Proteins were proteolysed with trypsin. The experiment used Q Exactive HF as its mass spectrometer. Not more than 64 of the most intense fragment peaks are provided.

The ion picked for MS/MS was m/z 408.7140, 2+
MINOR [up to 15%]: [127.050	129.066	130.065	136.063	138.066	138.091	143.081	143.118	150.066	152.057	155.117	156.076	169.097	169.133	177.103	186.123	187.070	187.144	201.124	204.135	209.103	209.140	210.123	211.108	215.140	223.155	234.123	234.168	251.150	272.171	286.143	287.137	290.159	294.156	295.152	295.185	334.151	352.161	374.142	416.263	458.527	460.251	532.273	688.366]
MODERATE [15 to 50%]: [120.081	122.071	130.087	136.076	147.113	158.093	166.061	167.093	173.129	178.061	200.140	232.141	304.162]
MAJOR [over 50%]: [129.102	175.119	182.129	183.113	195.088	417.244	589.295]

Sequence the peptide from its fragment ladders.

Given a precursor m/z of 408.7140 and a charge of 2+, the neutral mass equals 815.413 Da.

y series from the C-terminal end, starting value H2O + H+ (19.018):
y1 175.119: +156.101 = R
y2 304.162: +129.043 = E
y3 417.244: +113.082 = L/I
y4 532.273: +115.029 = D
y5 589.295: +57.022 = G
y6 688.366: +99.071 = V
Spacing between the final y ion and MH+: 128.05 = Q

The match is the peptide QVGDLER. Its calculated mass is 815.414 Da. Note that the steps do not separate L from I.

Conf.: very high
Peak annotations: 175.119 y1; 304.162 y2; 417.244 y3; 532.273 y4; 589.295 y5; 295.152 y5^2; 688.366 y6; 158.093 y1-17; 287.137 y2-17; 286.143 y5-18^2; 210.123 b2-18; 211.108 b2-17; 200.140 a2